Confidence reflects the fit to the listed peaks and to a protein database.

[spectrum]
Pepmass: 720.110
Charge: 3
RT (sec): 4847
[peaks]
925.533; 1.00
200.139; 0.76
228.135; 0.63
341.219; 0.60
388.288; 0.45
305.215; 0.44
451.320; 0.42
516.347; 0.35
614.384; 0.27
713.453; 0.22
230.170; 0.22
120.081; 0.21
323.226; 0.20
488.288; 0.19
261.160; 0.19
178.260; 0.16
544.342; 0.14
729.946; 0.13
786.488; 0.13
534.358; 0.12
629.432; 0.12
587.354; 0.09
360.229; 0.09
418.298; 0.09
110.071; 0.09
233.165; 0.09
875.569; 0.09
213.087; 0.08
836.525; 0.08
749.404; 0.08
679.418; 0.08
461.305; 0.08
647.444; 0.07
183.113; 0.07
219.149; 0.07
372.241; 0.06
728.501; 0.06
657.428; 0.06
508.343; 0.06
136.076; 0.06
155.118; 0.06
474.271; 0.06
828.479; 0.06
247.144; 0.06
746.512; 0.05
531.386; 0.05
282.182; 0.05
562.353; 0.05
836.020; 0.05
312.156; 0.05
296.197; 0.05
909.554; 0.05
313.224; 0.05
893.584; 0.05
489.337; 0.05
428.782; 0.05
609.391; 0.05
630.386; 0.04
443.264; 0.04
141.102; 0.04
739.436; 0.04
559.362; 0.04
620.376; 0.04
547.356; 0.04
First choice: NILFVITK[+304.2071]PDVYK[+304.2071]
P(correct): 99%
Elemental formula: C91[13C]14H170N18[15N]4O25
Share of listed intensity explained: 72%
Bond coverage: 11 of 12
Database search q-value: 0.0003
Source protein: Nascent polypeptide-associated complex subunit alpha (Naca, Q60817)
Location: 101-113
Protein's organism: Mus musculus
Labelled peaks: 451.320 y1 +K[+304.2071], 614.384 y2 +Y, 713.453 y3 +V, 828.479 y4 +D, 925.533 y5 +P, 679.418 y6^2+ +K[+304.2071], 729.946 y7^2+ +T, 786.488 y8^2+ +I, 836.020 y9^2+ +V, 909.554 y10^2+ +F, 228.135 b2 +NI, 341.219 b3 +L, 488.288 b4 +F, 587.354 b5 +V, 200.139 a2, 313.224 a3, 559.362 a5, 213.087 int PD, 219.149 int FV-CO, 233.165 int LF-CO, 247.144 int FV, 261.160 int LF, 312.156 int PDV, 360.229 int LFV, 516.347 int TK[+304.2071]-H2O, 534.358 int TK[+304.2071], 629.432 int ITK[+304.2071]-H2O, 647.444 int ITK[+304.2071], 746.512 int VITK[+304.2071], 120.081 F immonium, 136.076 Y immonium, 305.215 tag ion, 836.525 y9^2+ M+1

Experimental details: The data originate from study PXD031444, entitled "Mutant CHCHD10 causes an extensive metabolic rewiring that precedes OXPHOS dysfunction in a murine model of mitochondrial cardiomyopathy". The sample analysed here came from Mus musculus. Sample details: material: heart. Proteolysis: trypsin. Note that the data were acquired on Orbitrap Fusion Lumos with HCD fragmentation.